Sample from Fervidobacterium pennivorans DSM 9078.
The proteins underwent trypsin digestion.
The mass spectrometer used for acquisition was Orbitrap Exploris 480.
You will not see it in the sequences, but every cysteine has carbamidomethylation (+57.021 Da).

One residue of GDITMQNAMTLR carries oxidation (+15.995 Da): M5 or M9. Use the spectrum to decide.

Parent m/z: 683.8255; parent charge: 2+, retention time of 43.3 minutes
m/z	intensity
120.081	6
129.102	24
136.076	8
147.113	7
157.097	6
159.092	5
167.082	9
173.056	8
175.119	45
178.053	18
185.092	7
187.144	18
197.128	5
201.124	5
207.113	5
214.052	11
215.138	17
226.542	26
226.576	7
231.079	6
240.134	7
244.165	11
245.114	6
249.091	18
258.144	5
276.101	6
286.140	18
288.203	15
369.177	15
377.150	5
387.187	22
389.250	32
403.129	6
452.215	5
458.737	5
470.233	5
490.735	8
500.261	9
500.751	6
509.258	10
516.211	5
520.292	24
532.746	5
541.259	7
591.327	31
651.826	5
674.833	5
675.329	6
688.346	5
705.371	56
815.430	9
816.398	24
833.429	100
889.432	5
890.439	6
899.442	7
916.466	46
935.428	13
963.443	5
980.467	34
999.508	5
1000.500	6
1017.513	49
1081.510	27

y5 at 591.327, y6 at 705.371 and y7 at 833.429 can be explained by M5 but not by M9. Assigned site M5: GDITM[+15.9949]QNAMTLR.

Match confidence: firm
Assignments:
y7: 833.429
y6: 705.371
y9-CH4SO: 1017.513
y8-CH4SO: 916.466
y1: 175.119
y8: 980.467
y3: 389.250
y5: 591.327
y9: 1081.510
y7-NH3: 816.398
y4: 520.292
b4: 387.187
int(TM[+15.9949]): 249.091
int(IT-CO): 187.144
b3: 286.140
int(IT): 215.138
y2: 288.203
b4-H2O: 369.177
y9-CH4SO++: 509.258
b2: 173.056
y8++: 490.735
y9++: 541.259
int(M[+15.9949]Q): 276.101
int(TM[+15.9949]-H2O): 231.079
b5-H2O: 516.211
a3: 258.144
int(IT-H2O): 197.128
y9-NH3++: 532.746
y8-CH4SO++: 458.737
precursor-CH4SO++: 651.826
int(TM[+15.9949]Q): 377.150
y8-NH3: 963.443
y6-NH3: 688.346